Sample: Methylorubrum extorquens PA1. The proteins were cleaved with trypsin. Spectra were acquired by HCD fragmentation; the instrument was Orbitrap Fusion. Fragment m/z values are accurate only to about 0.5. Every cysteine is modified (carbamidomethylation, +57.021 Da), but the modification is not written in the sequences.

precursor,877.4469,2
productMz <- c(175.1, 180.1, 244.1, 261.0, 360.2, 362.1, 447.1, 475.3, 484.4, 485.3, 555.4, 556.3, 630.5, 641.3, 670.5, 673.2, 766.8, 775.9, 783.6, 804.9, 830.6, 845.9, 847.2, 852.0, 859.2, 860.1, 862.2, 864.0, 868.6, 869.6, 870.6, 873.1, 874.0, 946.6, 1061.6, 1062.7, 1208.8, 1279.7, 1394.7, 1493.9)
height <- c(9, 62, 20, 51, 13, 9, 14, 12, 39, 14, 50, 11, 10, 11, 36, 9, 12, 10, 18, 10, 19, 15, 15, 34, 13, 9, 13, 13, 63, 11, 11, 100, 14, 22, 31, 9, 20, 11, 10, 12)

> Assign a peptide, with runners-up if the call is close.
LM[Oxidation]VDAFDYLDAPVLR
Match probability: 99%

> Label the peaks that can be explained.
175.1,y1+
261.0,b2+
360.2,b3+
447.1,a4+
475.3,b4+
484.4,y4+
485.3,y4+ isotope
555.4,y5+
556.3,y5+ isotope
670.5,y6+
783.6,y7+
868.6,prec-H2O++
946.6,y8+
1061.6,y9+
1062.7,y9+ isotope
1208.8,y10+
1279.7,y11+
1394.7,y12+
1493.9,y13+

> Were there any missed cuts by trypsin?
None.

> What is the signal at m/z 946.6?
m/z 946.6 is assigned as y8+, that is, the last 8 residues (YLDAPVLR), charge 1+.

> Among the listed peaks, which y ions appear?
y1, y4, y5, y6, y7, y8, y9, y10, y11, y12 and y13.